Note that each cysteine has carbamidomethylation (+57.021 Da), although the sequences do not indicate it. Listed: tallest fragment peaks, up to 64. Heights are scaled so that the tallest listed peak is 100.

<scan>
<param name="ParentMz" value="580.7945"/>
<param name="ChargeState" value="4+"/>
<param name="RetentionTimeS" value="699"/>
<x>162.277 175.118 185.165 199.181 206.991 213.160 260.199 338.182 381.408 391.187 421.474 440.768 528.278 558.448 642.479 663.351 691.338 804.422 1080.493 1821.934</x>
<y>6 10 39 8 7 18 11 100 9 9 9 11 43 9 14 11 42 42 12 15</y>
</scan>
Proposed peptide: RLEEYIVLCQYRPFDYR
Posterior probability: 0.90
Modifications: only the fixed ones
Formula: C106H158N28O29S
Precursor error: +0.8 ppm
Intensity explained: 69%
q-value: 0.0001
Protein: site-specific DNA-methyltransferase (adenine-specific) (EGW01_07080, A0A3N5D4N6)
Residues: 791-807
Taxon: Helicobacter pylori
Fragment assignments: y1+ = 175.118 | internal IV-CO = 185.165 | internal IV = 213.160 | y2+ = 338.182 | b4+ = 528.278 | b5+ = 691.338 | b6+ = 804.422

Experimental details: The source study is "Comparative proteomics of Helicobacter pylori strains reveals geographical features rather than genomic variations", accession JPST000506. Proteins were proteolysed with trypsin.